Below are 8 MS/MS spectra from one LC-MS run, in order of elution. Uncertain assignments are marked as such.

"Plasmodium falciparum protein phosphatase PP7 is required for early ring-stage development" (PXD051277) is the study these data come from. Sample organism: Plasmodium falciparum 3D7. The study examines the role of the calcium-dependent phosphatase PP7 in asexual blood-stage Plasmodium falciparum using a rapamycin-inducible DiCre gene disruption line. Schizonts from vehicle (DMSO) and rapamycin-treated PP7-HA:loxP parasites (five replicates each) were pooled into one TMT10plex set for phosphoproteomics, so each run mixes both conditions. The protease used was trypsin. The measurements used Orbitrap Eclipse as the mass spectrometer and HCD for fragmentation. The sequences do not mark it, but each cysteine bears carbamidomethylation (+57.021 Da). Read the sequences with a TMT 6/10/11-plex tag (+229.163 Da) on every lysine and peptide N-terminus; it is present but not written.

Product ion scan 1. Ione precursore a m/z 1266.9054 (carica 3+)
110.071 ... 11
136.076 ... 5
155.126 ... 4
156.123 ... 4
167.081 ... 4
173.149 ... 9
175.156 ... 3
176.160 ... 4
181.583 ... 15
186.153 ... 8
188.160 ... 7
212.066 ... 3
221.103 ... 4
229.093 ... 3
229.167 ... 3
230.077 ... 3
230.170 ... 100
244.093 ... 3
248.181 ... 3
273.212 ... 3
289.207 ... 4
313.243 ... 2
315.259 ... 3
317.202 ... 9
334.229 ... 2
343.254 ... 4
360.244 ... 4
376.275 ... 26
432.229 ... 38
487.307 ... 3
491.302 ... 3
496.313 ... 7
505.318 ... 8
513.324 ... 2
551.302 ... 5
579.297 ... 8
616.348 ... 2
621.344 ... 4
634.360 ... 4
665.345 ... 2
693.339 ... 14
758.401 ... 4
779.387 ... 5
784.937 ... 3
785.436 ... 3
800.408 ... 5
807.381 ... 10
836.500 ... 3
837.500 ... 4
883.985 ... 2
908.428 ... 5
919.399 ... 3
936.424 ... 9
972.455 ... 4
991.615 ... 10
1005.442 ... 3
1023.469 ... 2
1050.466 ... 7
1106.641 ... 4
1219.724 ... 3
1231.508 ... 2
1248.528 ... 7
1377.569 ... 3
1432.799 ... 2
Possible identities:
  SDFNNENM(ox)DELNVS(ph)PTHT(ph)EIDKEEK, very likely, 85%
  SDFNNENM(ox)DELNVS(ph)PT(ph)HTEIDKEEK, long shot, 15%
Intensity explained: 71% | Bonds covered: 13 of 24 | Neutral mass: 3797.694 Da
Labelled peaks for the first candidate: 110.071 [immonium H], 229.093 [int. NN], 230.170 [cleaved tag], 244.093 [int. NE], 289.207 [a1], 317.202 [b1], 376.275 [y1], 432.229 [b2], 487.307 [y2-H2O], 496.313 [y4(2+)], 505.318 [y2], 551.302 [a3], 579.297 [b3], 616.348 [y3-H2O], 634.360 [y3], 665.345 [a4], 693.339 [b4], 779.387 [a5], 784.937 [y9-H3PO4(2+)], 785.436 [y9-H3PO4(2+) isotope], 807.381 [b5], 883.985 [y11-H3PO4(2+)], 908.428 [a6], 919.399 [b6-NH3], 936.424 [b6], 991.615 [y4], 1050.466 [b7], 1106.641 [y5], 1219.724 [y6], 1248.528 [b9-CH4SO], 1377.569 [b10-CH4SO]

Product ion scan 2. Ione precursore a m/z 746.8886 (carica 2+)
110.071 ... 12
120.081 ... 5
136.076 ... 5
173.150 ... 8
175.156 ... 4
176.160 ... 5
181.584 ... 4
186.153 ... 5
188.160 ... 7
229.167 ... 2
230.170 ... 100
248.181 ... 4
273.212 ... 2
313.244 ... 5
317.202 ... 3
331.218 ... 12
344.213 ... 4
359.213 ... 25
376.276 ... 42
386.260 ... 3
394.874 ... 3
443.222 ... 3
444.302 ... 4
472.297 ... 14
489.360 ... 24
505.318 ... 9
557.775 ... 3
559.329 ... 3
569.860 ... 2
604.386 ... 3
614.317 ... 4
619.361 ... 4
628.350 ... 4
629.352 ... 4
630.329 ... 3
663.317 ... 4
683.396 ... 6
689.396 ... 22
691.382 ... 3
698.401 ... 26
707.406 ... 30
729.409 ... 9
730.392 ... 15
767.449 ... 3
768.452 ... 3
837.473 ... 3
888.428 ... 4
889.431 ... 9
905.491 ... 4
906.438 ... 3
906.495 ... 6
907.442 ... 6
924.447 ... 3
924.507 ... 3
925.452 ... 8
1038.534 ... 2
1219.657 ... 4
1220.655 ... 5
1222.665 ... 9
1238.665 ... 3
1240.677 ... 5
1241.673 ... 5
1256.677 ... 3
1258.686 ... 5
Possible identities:
  ELSS(ph)YDIK, very likely, 95%
Intensity explained: 43% | Bonds covered: 7 of 7 | Neutral mass: 1491.763 Da
Labelled peaks: 136.076 [immonium Y], 230.170 [cleaved tag], 331.218 [a1], 359.213 [b1], 376.276 [y1], 444.302 [a2], 472.297 [b2], 489.360 [y2], 559.329 [b3], 604.386 [y3], 628.350 [b4-H3PO4], 767.449 [y4], 906.438 [b6-H3PO4]

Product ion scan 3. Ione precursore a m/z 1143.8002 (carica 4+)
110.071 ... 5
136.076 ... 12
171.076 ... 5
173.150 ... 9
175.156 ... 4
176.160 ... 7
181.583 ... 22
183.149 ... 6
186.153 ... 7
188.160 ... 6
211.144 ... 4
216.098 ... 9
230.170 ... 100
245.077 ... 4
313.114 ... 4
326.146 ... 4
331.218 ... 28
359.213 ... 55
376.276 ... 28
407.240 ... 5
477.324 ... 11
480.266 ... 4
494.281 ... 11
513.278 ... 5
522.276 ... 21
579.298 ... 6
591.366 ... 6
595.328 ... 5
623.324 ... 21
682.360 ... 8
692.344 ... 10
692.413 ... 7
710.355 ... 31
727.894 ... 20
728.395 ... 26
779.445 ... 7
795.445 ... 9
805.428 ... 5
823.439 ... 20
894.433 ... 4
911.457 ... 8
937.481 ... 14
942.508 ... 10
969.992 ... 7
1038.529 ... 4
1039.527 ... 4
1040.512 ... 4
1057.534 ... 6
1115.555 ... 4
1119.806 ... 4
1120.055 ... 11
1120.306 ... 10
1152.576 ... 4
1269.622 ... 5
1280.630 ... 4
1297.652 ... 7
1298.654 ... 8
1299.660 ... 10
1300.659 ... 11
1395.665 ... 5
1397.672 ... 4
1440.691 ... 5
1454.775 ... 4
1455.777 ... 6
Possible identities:
  EYTSINTNNSSSVPLGRGES(ph)VDEVASDGIARDYSTNTK, toss-up, 40%
  EYTSINTNNSSSVPLGRGESVDEVAS(ph)DGIARDYSTNTK, long shot, 20%
  EYTSINTNNSSS(ph)VPLGRGESVDEVASDGIARDYSTNTK, long shot, 15%
  EYTSINTNNS(ph)SSVPLGRGESVDEVASDGIARDYSTNTK, long shot, 5%
Neutral mass: 4571.172 Da
Labelled peaks for the first candidate: 136.076 [immonium Y], 183.149 [int. PL-CO], 211.144 [int. PL], 216.098 [int. NT], 230.170 [cleaved tag], 245.077 [int. DE], 331.218 [a1], 359.213 [b1], 376.276 [y1], 477.324 [y2], 494.281 [a2], 522.276 [b2], 591.366 [y3], 595.328 [a3], 623.324 [b3], 682.360 [a4], 692.344 [b4-H2O], 692.413 [y4], 710.355 [b4], 727.894 [y11(2+)], 728.395 [y11(2+) isotope], 779.445 [y5], 795.445 [a5], 805.428 [b5-H2O], 823.439 [b5], 937.481 [b6], 942.508 [y6], 969.992 [y16-NH3(2+)], 1038.529 [b7], 1039.527 [y7-H2O], 1040.512 [y7-NH3], 1057.534 [y7], 1120.055 [y19-H3PO4(2+)], 1152.576 [b8], 1440.691 [b11], 1454.775 [y11], 1455.777 [y11 isotope]

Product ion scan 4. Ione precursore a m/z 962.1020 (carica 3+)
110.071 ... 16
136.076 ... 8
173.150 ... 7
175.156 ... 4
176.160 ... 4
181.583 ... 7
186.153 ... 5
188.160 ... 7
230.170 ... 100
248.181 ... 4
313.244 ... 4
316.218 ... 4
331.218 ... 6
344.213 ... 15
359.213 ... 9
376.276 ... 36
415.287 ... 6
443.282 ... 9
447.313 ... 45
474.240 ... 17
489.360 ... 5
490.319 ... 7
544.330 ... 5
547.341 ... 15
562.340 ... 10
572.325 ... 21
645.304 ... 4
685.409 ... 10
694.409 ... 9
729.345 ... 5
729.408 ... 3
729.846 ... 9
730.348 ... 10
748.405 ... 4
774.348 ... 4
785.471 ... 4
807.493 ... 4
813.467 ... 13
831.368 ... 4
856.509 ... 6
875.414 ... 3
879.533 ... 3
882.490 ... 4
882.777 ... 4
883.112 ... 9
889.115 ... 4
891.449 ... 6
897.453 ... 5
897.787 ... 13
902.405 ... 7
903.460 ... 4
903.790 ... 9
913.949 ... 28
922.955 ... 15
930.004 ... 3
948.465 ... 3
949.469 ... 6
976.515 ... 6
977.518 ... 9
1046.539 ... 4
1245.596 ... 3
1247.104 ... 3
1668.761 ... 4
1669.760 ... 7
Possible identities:
  EDGNEGALRGGGDSNT(ph)S(ph)ALFGNK, long shot, 35%
  EDGNEGALRGGGDS(ph)NTS(ph)ALFGNK, long shot, 35%
  EDGNEGALRGGGDS(ph)NT(ph)SALFGNK, long shot, 25%
Neutral mass: 2883.284 Da
Labelled peaks for the first candidate: 230.170 [cleaved tag], 331.218 [a1], 359.213 [b1], 376.276 [y1], 474.240 [b2], 490.319 [y2], 547.341 [y3], 645.304 [b4], 694.409 [y4], 729.345 [b13(2+)], 774.348 [b5], 807.493 [y5], 831.368 [b6], 902.405 [b7]

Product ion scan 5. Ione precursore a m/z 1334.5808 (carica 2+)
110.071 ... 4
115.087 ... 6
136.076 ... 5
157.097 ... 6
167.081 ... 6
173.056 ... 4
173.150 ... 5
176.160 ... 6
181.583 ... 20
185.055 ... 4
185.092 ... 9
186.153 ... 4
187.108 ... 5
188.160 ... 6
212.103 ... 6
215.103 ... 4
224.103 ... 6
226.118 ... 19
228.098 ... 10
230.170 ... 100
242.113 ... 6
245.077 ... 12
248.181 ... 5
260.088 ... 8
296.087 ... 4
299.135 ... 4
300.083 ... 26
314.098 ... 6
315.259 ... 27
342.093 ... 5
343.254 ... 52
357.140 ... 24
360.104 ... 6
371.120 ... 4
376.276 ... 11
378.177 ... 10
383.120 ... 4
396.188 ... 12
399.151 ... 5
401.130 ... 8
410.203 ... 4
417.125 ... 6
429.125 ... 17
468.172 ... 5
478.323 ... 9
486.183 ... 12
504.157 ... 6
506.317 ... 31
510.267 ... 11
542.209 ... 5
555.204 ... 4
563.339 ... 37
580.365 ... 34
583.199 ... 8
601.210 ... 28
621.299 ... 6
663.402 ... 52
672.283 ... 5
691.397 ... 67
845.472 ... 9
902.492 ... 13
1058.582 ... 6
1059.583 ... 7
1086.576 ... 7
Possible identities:
  LYGQPGGPSPQPS(ph)GDEDVDSDEL, toss-up, 45%
  LYGQPGGPSPQPSGDEDVDS(ph)DEL, long shot, 35%
  LYGQPGGPS(ph)PQPSGDEDVDSDEL, long shot, 10%
Neutral mass: 2667.147 Da
Labelled peaks for the first candidate: 136.076 [immonium Y], 212.103 [int. PGG], 224.103 [int. GPS-H2O], 230.170 [cleaved tag], 242.113 [int. GPS], 299.135 [int. GGPS], 315.259 [a1], 342.093 [int. DED-H2O], 343.254 [b1], 360.104 [int. DED], 396.188 [int. PGGPS], 410.203 [int. PSPQ], 417.125 [int. GDED], 478.323 [a2], 506.317 [b2], 563.339 [b3], 663.402 [a4], 691.397 [b4], 845.472 [b6], 902.492 [b7], 1058.582 [a9], 1059.583 [a9 isotope], 1086.576 [b9]

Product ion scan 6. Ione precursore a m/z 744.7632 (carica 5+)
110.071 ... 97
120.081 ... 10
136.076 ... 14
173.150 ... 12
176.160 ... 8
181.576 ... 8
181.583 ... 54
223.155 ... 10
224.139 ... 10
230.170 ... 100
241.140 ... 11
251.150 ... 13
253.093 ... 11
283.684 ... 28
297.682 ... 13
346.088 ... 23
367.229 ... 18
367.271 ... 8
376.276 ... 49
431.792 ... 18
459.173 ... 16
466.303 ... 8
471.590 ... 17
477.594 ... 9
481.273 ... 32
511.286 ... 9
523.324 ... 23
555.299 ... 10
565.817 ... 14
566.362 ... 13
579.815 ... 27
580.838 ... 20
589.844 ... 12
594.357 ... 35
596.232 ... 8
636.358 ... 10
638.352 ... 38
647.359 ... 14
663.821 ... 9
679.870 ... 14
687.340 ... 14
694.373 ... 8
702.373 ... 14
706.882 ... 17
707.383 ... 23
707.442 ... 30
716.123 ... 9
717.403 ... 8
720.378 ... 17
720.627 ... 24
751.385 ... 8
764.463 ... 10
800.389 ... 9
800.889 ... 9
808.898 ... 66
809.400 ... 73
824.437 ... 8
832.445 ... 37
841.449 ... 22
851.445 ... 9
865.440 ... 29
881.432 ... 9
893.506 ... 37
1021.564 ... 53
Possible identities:
  HNIIGEQHLDDDLLSS(ph)IHDDNS(ph)EKK, toss-up, 55%
  HNIIGEQHLDDDLLS(ph)SIHDDNS(ph)EKK, toss-up, 45%
Neutral mass: 3718.780 Da
Labelled peaks for the first candidate: 110.071 [immonium H], 223.155 [int. HL-CO], 230.170 [cleaved tag], 241.140 [b2(2+)], 251.150 [int. HL], 253.093 [int. HD], 297.682 [b3(2+)], 346.088 [int. DDD], 367.229 [b1], 367.271 [y2(2+)], 376.276 [y1], 431.792 [y3(2+)], 459.173 [int. LDDD], 466.303 [y4-H3PO4(2+)], 481.273 [b2], 511.286 [b7(2+)], 523.324 [y5-H3PO4(2+)], 566.362 [a3], 579.815 [b8(2+)], 580.838 [y6-H3PO4(2+)], 594.357 [b3], 636.358 [b9(2+)], 638.352 [y7-H3PO4(2+)], 687.340 [y7(2+)], 706.882 [y8-H3PO4(2+)], 707.383 [y8-H3PO4(2+) isotope], 707.442 [b4], 751.385 [b11(2+)], 764.463 [b5], 800.389 [b12-NH3(2+)], 800.889 [b12-NH3(2+) isotope], 808.898 [b12(2+)], 809.400 [b12(2+) isotope], 865.440 [b13(2+)], 893.506 [b6], 1021.564 [b7]

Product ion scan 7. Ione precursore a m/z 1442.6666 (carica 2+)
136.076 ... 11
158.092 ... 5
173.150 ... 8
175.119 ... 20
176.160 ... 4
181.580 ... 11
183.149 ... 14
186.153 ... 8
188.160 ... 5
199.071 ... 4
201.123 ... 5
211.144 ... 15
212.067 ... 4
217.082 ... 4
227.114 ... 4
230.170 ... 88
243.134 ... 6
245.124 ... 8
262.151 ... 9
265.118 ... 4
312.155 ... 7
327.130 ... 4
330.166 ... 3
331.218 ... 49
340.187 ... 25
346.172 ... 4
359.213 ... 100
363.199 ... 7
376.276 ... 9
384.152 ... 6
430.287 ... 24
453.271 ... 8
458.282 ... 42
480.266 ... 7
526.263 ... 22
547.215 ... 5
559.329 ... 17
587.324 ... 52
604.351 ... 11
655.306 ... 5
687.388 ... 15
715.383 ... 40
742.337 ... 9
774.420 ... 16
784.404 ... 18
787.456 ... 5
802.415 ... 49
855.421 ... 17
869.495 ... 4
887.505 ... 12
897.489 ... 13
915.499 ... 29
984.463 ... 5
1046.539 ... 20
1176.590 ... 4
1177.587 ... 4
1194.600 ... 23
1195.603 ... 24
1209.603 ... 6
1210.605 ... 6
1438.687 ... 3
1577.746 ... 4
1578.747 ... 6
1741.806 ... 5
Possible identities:
  EVEQSLMYAS(ph)NEPLELSEYTSR, near certain, 98%
Intensity explained: 90% | Bonds covered: 17 of 21 | Neutral mass: 2883.319 Da
Labelled peaks: 136.076 [immonium Y], 158.092 [y1-NH3], 175.119 [y1], 183.149 [int. PL-CO], 199.071 [int. SE-H2O], 201.123 [int. SL], 211.144 [int. PL], 217.082 [int. SE], 230.170 [cleaved tag], 243.134 [int. LE], 245.124 [y2-NH3], 262.151 [y2], 265.118 [int. YT], 312.155 [int. ELS-H2O], 330.166 [int. ELS], 331.218 [a1], 340.187 [int. EPL], 346.172 [y3-NH3], 359.213 [b1], 363.199 [y3], 430.287 [a2], 453.271 [int. PLEL], 458.282 [b2], 526.263 [y4], 559.329 [a3], 587.324 [b3], 655.306 [y5], 687.388 [a4], 715.383 [b4], 742.337 [y6], 774.420 [a5], 784.404 [b5-H2O], 802.415 [b5], 855.421 [y7], 887.505 [a6], 897.489 [b6-H2O], 915.499 [b6], 984.463 [y8], 1046.539 [b7], 1176.590 [y10-H2O], 1177.587 [y10-H2O isotope], 1194.600 [y10], 1195.603 [y10 isotope], 1209.603 [b8], 1210.605 [b8 isotope], 1577.746 [y14-H3PO4], 1578.747 [y14-H3PO4 isotope]

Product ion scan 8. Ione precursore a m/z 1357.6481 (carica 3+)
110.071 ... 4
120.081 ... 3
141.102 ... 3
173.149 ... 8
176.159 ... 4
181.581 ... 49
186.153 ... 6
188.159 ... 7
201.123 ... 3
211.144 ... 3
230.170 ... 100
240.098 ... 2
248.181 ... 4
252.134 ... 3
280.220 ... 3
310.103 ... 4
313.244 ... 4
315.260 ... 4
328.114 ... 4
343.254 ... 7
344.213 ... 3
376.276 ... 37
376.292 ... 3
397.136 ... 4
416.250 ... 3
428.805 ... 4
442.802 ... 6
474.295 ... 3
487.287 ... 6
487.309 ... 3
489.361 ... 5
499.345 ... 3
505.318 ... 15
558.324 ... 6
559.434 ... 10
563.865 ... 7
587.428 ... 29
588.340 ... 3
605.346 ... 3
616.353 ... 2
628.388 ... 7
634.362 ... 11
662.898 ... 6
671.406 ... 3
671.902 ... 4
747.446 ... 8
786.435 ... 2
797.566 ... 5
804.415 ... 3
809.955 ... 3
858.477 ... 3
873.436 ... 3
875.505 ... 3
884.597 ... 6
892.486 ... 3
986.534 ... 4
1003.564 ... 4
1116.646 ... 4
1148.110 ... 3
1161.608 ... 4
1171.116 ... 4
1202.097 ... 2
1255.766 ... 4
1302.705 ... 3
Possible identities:
  KPLSIEESFENSEES(ph)EES(ph)VADIQQLEEK, long shot, 35%
  KPLSIEESFENS(ph)EESEES(ph)VADIQQLEEK, long shot, 30%
  KPLSIEESFENS(ph)EES(ph)EESVADIQQLEEK, long shot, 25%
Neutral mass: 4069.922 Da
Labelled peaks for the first candidate: 120.081 [immonium F], 230.170 [cleaved tag], 376.276 [y1], 442.802 [b4(2+)], 487.309 [y2-H2O], 499.345 [b5(2+)], 505.318 [y2], 559.434 [a1], 563.865 [b6(2+)], 587.428 [b1], 616.353 [y3-H2O], 628.388 [b7(2+)], 634.362 [y3], 662.898 [b8-H2O(2+)], 671.902 [b8(2+)], 747.446 [y4], 797.566 [b3], 809.955 [b10(2+)], 858.477 [y5-NH3], 875.505 [y5], 884.597 [b4], 986.534 [y6-NH3], 1003.564 [y6], 1116.646 [y7], 1255.766 [b7], 1302.705 [y9]